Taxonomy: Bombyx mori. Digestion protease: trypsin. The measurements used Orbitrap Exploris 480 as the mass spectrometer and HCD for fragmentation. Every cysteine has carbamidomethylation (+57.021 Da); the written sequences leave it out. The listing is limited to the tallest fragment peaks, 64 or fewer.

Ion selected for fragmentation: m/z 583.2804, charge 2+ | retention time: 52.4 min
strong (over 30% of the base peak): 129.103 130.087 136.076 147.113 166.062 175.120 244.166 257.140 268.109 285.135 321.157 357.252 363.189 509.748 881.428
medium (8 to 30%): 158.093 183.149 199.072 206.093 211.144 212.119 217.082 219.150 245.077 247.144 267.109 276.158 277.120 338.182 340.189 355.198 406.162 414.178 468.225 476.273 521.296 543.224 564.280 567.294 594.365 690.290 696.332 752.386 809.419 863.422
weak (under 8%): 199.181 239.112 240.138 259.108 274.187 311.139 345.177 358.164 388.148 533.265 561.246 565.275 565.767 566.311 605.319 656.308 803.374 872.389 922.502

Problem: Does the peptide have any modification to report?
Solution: Modifications to report: none.

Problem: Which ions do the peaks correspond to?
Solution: {"147.11": "y1 +K", "276.16": "y2 +E", "363.19": "y3 +S", "476.27": "y4 +I", "605.32": "y5 +E", "752.39": "y6 +F", "881.43": "y7 +E", "509.75": "y8 2+ +H", "285.14": "b2 +FH", "414.18": "b3 +E", "561.25": "b4 +F", "690.29": "b5 +E", "803.37": "b6 +I", "129.10": "y1-H2O", "130.09": "y1-NH3", "345.18": "y3-H2O", "863.42": "y7-H2O", "872.39": "b7-H2O", "257.14": "a2", "388.15": "int EFE-H2O", "406.16": "int EFE", "543.22": "int HEFE"}

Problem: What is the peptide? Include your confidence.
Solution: FHEFEISEK
Match confidence: 0.99

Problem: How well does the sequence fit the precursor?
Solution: m/z (calc) = 583.2798; error = +0.9 ppm.

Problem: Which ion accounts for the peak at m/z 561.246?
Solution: The peak at m/z 561.246 belongs to b4, i.e. the first 4 residues (FHEF), charge 1+.

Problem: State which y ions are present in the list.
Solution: y1, y2, y3, y4, y5, y6, y7 and y8.

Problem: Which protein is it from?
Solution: Glutathione synthetase (A0A8R2AI83), residues 235 to 243; number of other genes with the same peptide: 1.